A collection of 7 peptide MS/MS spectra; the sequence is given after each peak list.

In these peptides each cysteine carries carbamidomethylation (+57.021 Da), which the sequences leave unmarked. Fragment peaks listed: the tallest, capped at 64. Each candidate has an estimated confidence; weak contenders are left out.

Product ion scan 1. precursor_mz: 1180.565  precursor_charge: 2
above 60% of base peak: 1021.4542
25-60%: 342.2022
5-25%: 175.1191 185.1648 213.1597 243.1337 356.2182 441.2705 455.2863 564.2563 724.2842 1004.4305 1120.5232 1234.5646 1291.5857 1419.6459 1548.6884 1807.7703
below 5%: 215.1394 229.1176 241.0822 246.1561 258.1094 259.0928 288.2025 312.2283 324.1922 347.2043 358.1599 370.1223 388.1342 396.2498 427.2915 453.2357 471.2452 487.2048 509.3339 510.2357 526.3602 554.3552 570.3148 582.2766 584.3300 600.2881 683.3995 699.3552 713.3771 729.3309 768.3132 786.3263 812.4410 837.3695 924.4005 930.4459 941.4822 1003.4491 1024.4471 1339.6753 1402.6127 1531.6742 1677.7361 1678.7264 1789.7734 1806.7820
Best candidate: VLELVEEEQGNVPSICGCTAR
ID confidence: secure
Runners-up: none in contention
Formula: C97H162N28O36S2 | Explained intensity: 88% | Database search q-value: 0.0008 | Protein: SFRICE_003270 (SFRICE_003270, A0A2H1VJU1) | Species: Spodoptera frugiperda | Residues whose order the peaks leave open: V1-L2, G17-C18
Identified fragments:
175.1191 → y1
246.1561 → y2
347.2043 → y3
564.2563 → y5
724.2842 → y6
837.3695 → y7
924.4005 → y8
1021.4542 → y9
1120.5232 → y10
1234.5646 → y11
1291.5857 → y12
1419.6459 → y13
1548.6884 → y14
1677.7361 → y15
1806.7820 → y16
213.1597 → b2
342.2022 → b3
455.2863 → b4
554.3552 → b5
683.3995 → b6
812.4410 → b7
941.4822 → b8
1339.6753 → b12
1003.4491 → y9-H2O
1004.4305 → y9-NH3
1402.6127 → y13-NH3
1531.6742 → y14-NH3
324.1922 → b3-H2O
185.1648 → a2
427.2915 → a4
526.3602 → a5
215.1394 → int. LE-CO
229.1176 → int. VE
241.0822 → int. EE-H2O
243.1337 → int. LE
258.1094 → int. EQ
259.0928 → int. EE
356.2182 → int. LEL
358.1599 → int. VEE
370.1223 → int. EEE-H2O
388.1342 → int. EEE
471.2452 → int. ELVE
487.2048 → int. VEEE
1678.7264 → y15 iso1

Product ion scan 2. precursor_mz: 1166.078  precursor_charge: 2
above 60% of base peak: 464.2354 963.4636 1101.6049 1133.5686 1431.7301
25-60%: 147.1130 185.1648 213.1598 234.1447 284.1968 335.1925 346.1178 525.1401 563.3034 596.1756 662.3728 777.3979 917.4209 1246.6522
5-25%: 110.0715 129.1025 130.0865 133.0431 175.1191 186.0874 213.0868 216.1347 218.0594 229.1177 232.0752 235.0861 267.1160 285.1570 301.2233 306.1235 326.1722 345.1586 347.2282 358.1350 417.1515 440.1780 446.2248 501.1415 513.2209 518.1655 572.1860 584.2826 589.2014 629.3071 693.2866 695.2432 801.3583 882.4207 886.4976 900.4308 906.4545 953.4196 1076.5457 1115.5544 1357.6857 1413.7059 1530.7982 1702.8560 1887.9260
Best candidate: VLACGQGDVGQLGLGEDVVETSK
ID confidence: secure
Runners-up: none in contention
Formula: C97H163N27O37S | Explained intensity: 67% | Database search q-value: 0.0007 | Residues whose order the peaks leave open: V1-L2, G5-Q6, G7-D8, G10-Q11, G15-E16
Identified fragments:
147.1130 → y1
234.1447 → y2
335.1925 → y3
464.2354 → y4
563.3034 → y5
662.3728 → y6
777.3979 → y7
963.4636 → y9
1076.5457 → y10
1133.5686 → y11
1246.6522 → y12
1431.7301 → y14
1530.7982 → y15
1702.8560 → y17
1887.9260 → y19
213.1598 → b2
284.1968 → b3
629.3071 → b6
801.3583 → b8
900.4308 → b9
129.1025 → y1-H2O
130.0865 → y1-NH3
216.1347 → y2-H2O
446.2248 → y4-H2O
1115.5544 → y11-H2O
1357.6857 → y13-NH3
882.4207 → b9-H2O
185.1648 → a2
186.0874 → int. GQ
218.0594 → int. CG
229.1177 → int. VE
232.0752 → int. AC
285.1570 → int. VGQ
345.1586 → int. LAC
346.1178 → int. CGQ
358.1350 → int. GQGD
133.0431 → Imm-C(cam)

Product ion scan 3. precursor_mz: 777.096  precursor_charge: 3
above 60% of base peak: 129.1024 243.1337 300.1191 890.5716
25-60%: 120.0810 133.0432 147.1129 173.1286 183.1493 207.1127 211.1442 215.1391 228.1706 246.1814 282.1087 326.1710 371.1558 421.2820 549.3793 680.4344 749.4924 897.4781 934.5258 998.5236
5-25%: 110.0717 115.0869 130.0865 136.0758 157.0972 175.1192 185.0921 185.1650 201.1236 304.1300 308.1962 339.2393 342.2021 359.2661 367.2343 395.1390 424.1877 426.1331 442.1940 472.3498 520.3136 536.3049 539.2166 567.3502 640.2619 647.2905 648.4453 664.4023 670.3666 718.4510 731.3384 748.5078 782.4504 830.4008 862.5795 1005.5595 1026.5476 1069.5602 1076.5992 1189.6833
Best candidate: LEVKPLPLPSDAATDYM(+15.99)LIVK
ID confidence: secure
Runners-up: none in contention
Formula: C107H177N23O32S | Explained intensity: 64% | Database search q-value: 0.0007 | Protein: DNA-directed RNA polymerase III subunit (LOC118273830, A0A2H1W8U0) | Species: Spodoptera frugiperda | Residues whose order the peaks leave open: L1-E2, K4-P5, P7-L8, P9-D11, Y16-M17
Identified fragments:
147.1129 → y1
246.1814 → y2
359.2661 → y3
472.3498 → y4
782.4504 → y6
897.4781 → y7
998.5236 → y8
1069.5602 → y9
243.1337 → b2
342.2021 → b3
567.3502 → b5
680.4344 → b6
890.5716 → b8
1189.6833 → b11
129.1024 → y1-H2O
130.0865 → y1-NH3
228.1706 → y2-H2O
718.4510 → y6-CH4SO
934.5258 → y8-CH4SO
1005.5595 → y9-CH4SO
1076.5992 → y10-CH4SO
215.1391 → a2
862.5795 → a8
282.1087 → int. PSD-H2O
300.1191 → int. PSD
308.1962 → int. PLP
339.2393 → int. KPL
371.1558 → int. PSDA
421.2820 → int. PLPL
424.1877 → int. YM(+15.99)L
426.1331 → int. DYM(+15.99)
442.1940 → int. PSDAA
539.2166 → int. DYM(+15.99)L
136.0758 → Imm-Y

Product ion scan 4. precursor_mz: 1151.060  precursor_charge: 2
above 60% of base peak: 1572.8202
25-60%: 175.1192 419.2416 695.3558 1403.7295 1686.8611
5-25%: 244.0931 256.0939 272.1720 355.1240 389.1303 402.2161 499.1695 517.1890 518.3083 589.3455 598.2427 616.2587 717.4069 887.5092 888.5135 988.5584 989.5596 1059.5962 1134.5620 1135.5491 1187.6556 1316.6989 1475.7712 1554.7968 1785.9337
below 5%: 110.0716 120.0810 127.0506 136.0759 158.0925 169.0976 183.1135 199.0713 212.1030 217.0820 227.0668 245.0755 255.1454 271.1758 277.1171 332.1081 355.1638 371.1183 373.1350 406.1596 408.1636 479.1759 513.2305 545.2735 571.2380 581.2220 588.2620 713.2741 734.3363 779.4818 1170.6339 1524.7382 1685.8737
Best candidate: GSEDQVNPASEQATGIQAVFPR
ID confidence: secure
Runners-up: none in contention
Formula: C97H153N29O36 | Explained intensity: 55% | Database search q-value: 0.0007 | Residues whose order the peaks leave open: G1-D4, N7-A9, G15-I16
Identified fragments:
175.1192 → y1
272.1720 → y2
419.2416 → y3
518.3083 → y4
589.3455 → y5
717.4069 → y6
887.5092 → y8
988.5584 → y9
1059.5962 → y10
1187.6556 → y11
1316.6989 → y12
1403.7295 → y13
1685.8737 → y16
389.1303 → b4
517.1890 → b5
616.2587 → b6
158.0925 → y1-NH3
255.1454 → y2-NH3
402.2161 → y3-NH3
1170.6339 → y11-NH3
1554.7968 → y15-NH3
127.0506 → b2-H2O
256.0939 → b3-H2O
371.1183 → b4-H2O
598.2427 → b6-H2O
713.2741 → b7-NH3
588.2620 → a6
169.0976 → int. PA
199.0713 → int. SE-H2O
212.1030 → int. NP
217.0820 → int. SE
227.0668 → int. ED-H2O
244.0931 → int. DQ
245.0755 → int. ED
332.1081 → int. SED
355.1240 → int. EDQ-H2O
373.1350 → int. EDQ
513.2305 → int. PASEQ
120.0810 → Imm-F

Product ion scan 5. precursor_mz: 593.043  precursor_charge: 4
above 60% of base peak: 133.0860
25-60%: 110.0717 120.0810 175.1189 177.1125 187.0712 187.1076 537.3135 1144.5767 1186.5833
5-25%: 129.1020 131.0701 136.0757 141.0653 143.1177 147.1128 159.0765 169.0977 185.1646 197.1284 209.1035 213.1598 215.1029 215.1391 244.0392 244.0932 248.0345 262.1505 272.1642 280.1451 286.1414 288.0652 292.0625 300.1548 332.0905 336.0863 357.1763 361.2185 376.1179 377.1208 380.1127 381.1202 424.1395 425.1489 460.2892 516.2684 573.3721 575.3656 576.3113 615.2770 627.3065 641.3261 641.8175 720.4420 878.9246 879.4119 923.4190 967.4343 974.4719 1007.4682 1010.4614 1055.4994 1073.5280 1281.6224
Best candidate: GEIVDVDAAFAHAVDETLGFHR
ID confidence: probable
Runners-up: none in contention
Formula: C105H157N29O34 | Explained intensity: 29% | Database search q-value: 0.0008 | Residues whose order the peaks leave open: G1-E2, V4-V6, D7-A11, D15-L18, G19-H21
Identified fragments:
175.1189 → y1
516.2684 → y4
974.4719 → y8
1073.5280 → y9
1144.5767 → y10
1281.6224 → y11
641.3261 → y11++
878.9246 → y16++
187.0712 → b2
300.1548 → b3
159.0765 → a2
272.1642 → a3
286.1414 → int. VDA
357.1763 → int. VDAA
110.0717 → Imm-H
120.0810 → Imm-F

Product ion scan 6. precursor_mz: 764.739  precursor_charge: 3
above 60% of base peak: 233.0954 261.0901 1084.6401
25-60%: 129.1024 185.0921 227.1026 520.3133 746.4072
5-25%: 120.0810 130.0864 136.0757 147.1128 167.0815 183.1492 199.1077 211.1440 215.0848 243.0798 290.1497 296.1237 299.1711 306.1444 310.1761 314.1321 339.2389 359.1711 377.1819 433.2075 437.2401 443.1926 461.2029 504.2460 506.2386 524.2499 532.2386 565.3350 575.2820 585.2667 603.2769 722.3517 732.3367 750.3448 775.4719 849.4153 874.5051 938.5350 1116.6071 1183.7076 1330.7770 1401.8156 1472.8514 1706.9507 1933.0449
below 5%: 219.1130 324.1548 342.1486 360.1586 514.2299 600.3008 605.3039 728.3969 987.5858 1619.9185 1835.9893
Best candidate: EMVPESFAAFVPLKPEPIYK
ID confidence: secure
Runners-up: none in contention
Formula: C110H166N22O29S | Explained intensity: 80% | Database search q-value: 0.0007 | Residues whose order the peaks leave open: E1-M2, P15-E16, P17-I18
Identified fragments:
147.1128 → y1
310.1761 → y2
520.3133 → y4
746.4072 → y6
874.5051 → y7
987.5858 → y8
1084.6401 → y9
1183.7076 → y10
1330.7770 → y11
1401.8156 → y12
1472.8514 → y13
1619.9185 → y14
1706.9507 → y15
1835.9893 → y16
1933.0449 → y17
261.0901 → b2
360.1586 → b3
129.1024 → y1-H2O
130.0864 → y1-NH3
728.3969 → y6-H2O
243.0798 → b2-H2O
342.1486 → b3-H2O
233.0954 → a2
183.1492 → int. PL-CO
199.1077 → int. PE-CO
211.1440 → int. PL
219.1130 → int. FA
227.1026 → int. PE
290.1497 → int. FAA
296.1237 → int. PES-H2O
306.1444 → int. SFA
314.1321 → int. PES
324.1548 → int. PEP
339.2389 → int. PLK
377.1819 → int. SFAA
437.2401 → int. PEPI
461.2029 → int. PESF
532.2386 → int. PESFA
565.3350 → int. PLKPE
600.3008 → int. PEPIY
603.2769 → int. PESFAA
120.0810 → Imm-F
136.0757 → Imm-Y

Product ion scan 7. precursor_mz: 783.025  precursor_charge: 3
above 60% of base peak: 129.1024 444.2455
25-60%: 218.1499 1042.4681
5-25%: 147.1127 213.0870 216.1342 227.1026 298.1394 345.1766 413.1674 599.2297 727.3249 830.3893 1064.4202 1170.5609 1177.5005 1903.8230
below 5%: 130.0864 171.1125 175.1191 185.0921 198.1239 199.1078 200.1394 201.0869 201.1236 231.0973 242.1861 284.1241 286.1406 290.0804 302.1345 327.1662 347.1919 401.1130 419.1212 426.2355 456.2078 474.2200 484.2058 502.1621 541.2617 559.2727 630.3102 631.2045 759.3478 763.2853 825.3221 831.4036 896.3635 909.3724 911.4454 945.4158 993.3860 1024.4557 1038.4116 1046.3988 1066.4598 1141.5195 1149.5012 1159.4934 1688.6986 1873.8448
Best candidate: SKEECETEALKPDAEADPEAK
ID confidence: secure
Runners-up: none in contention
Formula: C96H155N25O41S | Explained intensity: 91% | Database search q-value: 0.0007 | Residues whose order the peaks leave open: S1-K2, C5-E6, T7-E8
Identified fragments:
147.1127 → y1
218.1499 → y2
347.1919 → y3
444.2455 → y4
559.2727 → y5
630.3102 → y6
759.3478 → y7
830.3893 → y8
945.4158 → y9
1042.4681 → y10
1170.5609 → y11
1873.8448 → y17
216.1342 → b2
345.1766 → b3
474.2200 → b4
763.2853 → b6
993.3860 → b8
1064.4202 → b9
1177.5005 → b10
1903.8230 → b17
129.1024 → y1-H2O
130.0864 → y1-NH3
200.1394 → y2-H2O
201.1236 → y2-NH3
426.2355 → y4-H2O
541.2617 → y5-H2O
1024.4557 → y10-H2O
198.1239 → b2-H2O
199.1078 → b2-NH3
327.1662 → b3-H2O
456.2078 → b4-H2O
1159.4934 → b10-H2O
1149.5012 → a10
185.0921 → int. PD-CO
201.0869 → int. EA
213.0870 → int. PD
227.1026 → int. PE
231.0973 → int. ET
242.1861 → int. LK
284.1241 → int. PDA
290.0804 → int. EC
298.1394 → int. PEA
302.1345 → int. TEA
401.1130 → int. EEC-H2O
413.1674 → int. PDAE
419.1212 → int. EEC
484.2058 → int. PDAEA
599.2297 → int. PDAEAD

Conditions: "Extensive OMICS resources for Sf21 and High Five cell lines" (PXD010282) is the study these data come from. The study covers Spodoptera frugiperda and Trichoplusia ni. Proteins were subjected to digestion with trypsin. Fragment m/z values are singly charged equivalents where a charge could be assigned, and as recorded otherwise.